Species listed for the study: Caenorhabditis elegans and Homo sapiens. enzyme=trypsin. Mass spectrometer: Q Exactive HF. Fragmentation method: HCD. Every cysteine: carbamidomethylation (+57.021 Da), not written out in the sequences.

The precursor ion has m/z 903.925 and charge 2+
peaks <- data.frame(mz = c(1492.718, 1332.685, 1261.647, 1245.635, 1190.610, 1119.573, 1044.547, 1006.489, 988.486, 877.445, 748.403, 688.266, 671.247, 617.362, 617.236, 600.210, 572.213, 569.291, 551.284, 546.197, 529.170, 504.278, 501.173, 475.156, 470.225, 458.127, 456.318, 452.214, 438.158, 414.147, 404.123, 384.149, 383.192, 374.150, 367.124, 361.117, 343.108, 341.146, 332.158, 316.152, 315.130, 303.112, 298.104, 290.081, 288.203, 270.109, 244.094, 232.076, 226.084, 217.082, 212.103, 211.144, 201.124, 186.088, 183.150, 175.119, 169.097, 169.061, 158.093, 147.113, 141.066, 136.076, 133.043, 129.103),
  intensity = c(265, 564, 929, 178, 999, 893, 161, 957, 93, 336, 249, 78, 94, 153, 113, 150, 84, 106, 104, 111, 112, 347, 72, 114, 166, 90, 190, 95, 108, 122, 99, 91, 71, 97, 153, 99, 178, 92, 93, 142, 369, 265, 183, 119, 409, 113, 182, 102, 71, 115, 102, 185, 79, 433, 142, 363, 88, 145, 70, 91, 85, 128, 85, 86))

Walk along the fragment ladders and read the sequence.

Precursor record: m/z 903.925 | charge 2+ | neutral mass 1805.835 Da.

Here is the y series, read from the C-terminus and starting from water plus a proton (19.018):
y1 175.119: +156.101 = R
y2 288.203: +113.084 = L/I
y4 504.278: +216.075 = perhaps D + T, or E + S (order unknown)
y5 617.362: +113.084 = L/I
y6 748.403: +131.041 = M
y7 877.445: +129.042 = E
y8 1006.489: +129.044 = E
y9 1119.573: +113.084 = L/I
y10 1190.610: +71.037 = A
y11 1261.647: +71.037 = A
y12 1332.685: +71.038 = A
y13 1492.718: +160.033 = C(+57.02)
Difference between MH+ and the last y ion: 314.12 = perhaps Q + W (order unknown)

Starting from a proton (1.007), the b series reads from the N-terminus:
b2 186.088: +185.081 = perhaps A + N, or G + Q (order unknown)
b3 315.130: +129.042 = E
b4 475.156: +160.026 = C(+57.02)
b5 546.197: +71.041 = A
b6 617.236: +71.039 = A
b7 688.266: +71.030 = A

Together the steps give {185.081}ECAAALEEML{216.075}LR, with each open stretch written as its mass. I and L are not distinguished.

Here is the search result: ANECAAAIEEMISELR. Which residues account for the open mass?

185.081 Da is AN, whose residues add up to 185.080.
216.075 Da is SE, whose residues add up to 216.075.
Its calculated mass is 1805.829 Da, and the precursor gives 1805.835.

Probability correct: 99%
Annotation: imm C(cam) 133.04; a2 158.09; b2-NH3 169.06; y1 175.12; b2 186.09; int IS 201.12; int SE 217.08; int NE-H2O 226.08; int CA 232.08; int NE 244.09; y2 288.20; int EC 290.08; b3-NH3 298.10; int CAA 303.11; b3 315.13; int ECA-H2O 343.11; int ECA 361.12; int CAAA 374.15; int NEC 404.12; b4 475.16; y4 504.28; b5-NH3 529.17; b5 546.20; y9-H2O(2+) 551.28; b6-NH3 600.21; b6 617.24; y5 617.36; b7-NH3 671.25; b7 688.27; y6 748.40; y7 877.45; y8-H2O 988.49; y8 1006.49; y9 1119.57; y10 1190.61; y11 1261.65; y12 1332.69; y13 1492.72